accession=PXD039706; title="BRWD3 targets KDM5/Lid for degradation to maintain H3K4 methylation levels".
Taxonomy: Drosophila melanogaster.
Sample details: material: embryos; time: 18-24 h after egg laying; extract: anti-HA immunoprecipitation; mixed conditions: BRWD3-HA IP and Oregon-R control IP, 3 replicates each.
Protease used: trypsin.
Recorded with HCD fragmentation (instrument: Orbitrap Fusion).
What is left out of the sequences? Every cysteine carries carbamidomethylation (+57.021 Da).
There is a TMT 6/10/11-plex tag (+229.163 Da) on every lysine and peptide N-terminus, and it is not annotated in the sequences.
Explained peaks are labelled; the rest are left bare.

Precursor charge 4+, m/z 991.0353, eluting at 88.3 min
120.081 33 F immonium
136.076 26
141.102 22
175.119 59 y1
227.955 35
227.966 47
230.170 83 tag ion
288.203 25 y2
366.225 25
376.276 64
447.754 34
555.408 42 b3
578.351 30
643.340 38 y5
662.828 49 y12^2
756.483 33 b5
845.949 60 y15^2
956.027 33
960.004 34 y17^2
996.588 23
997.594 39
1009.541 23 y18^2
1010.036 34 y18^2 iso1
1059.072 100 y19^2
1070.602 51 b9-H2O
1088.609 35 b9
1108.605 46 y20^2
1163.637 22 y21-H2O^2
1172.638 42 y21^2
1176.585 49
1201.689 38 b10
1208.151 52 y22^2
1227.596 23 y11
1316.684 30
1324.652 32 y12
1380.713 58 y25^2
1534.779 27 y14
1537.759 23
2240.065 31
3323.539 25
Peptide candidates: {"LVLSNSSGTIESEAQVVVLDRPLPPGGPFEPEEIR": 0.99}
Chemical formula: C173[13C]4H287N44[15N]O57; Monoisotopic mass: 3960.1047 Da; Precursor error: +1.9 ppm; Matched intensity: 66%; Bond coverage: 17 of 34; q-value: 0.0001; Observed mass: 3960.112 Da; Stretches of unproven order: L1-L3, S4-N5, S6-T9, E11-E13, L19-D20, P22-L23, P25-E30, P31-E33